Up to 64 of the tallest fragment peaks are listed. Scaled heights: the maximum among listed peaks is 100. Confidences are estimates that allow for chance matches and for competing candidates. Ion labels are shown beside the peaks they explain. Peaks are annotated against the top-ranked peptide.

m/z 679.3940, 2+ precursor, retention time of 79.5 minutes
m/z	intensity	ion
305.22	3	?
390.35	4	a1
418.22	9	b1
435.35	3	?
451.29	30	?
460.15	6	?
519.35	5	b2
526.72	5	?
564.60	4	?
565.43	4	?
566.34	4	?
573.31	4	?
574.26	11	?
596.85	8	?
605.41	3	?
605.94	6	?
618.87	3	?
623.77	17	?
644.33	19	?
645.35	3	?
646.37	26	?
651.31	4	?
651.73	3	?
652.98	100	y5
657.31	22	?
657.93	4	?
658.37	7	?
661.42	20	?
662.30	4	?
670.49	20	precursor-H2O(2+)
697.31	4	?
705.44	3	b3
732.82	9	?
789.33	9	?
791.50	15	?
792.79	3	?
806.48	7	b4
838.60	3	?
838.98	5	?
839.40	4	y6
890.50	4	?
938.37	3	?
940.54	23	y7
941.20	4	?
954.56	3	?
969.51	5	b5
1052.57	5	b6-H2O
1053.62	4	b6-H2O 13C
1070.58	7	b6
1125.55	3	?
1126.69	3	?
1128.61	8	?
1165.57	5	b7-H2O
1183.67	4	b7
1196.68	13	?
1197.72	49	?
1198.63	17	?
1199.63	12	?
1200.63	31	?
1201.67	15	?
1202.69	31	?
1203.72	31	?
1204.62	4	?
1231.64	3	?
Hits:
- (tmtpro)-LTWTYTIR	near certain, 99%
PTMs: a TMTpro tag on the N-terminus
Theoretical neutral mass: 1356.7726 Da
Bonds covered: 7 of 7
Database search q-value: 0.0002
Order taken from the database: none

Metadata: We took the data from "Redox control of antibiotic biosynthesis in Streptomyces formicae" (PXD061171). Sample from Streptomyces formicae. Experimental condition: material: whole-cell biomass; medium: SFM agar; time: 5 days growth. Protein cleavage by trypsin. MS instrument: Orbitrap Eclipse | fragmentation: CID. Fragment masses are of low resolution, good to about 0.5 m/z.